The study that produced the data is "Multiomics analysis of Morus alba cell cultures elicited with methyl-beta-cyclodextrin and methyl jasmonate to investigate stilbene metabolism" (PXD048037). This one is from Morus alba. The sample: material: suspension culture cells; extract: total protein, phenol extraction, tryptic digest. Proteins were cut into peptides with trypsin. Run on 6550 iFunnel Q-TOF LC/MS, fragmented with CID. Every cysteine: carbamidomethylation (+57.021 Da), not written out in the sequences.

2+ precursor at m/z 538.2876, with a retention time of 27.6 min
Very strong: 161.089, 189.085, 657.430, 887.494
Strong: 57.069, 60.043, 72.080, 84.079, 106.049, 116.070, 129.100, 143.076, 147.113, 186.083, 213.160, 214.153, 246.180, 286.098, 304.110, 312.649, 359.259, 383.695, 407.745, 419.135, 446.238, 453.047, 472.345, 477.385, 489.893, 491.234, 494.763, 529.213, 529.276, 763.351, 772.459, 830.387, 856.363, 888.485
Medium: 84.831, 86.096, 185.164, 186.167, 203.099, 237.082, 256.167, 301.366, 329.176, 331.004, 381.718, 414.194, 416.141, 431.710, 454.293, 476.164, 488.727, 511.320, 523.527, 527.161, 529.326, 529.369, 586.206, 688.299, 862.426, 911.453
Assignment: STDDGQIIVK
Confidence in the match: 0.99
Modifications: none
Molecular formula: C45H78N12O18
Monoisotopic mass: 1074.5557 Da
Intensity explained: 50%
Bonds covered: 9 of 9
Order not shown by the fragments: none
Fragment annotation:
72.080: V immonium
86.096: L/I immonium
147.113: y1
161.089: a2
185.164: internal IV-CO
189.085: b2
213.160: internal IV
246.180: y2
286.098: b3-H2O
304.110: b3
359.259: y3
414.194: internal DGQI
416.141: internal DDGQ
419.135: b4
472.345: y4
476.164: b5
494.763: y9(2+)
529.276: precursor-H2O(2+)
586.206: b6-H2O
657.430: y6
772.459: y7
830.387: b8
887.494: y8
911.453: b9-H2O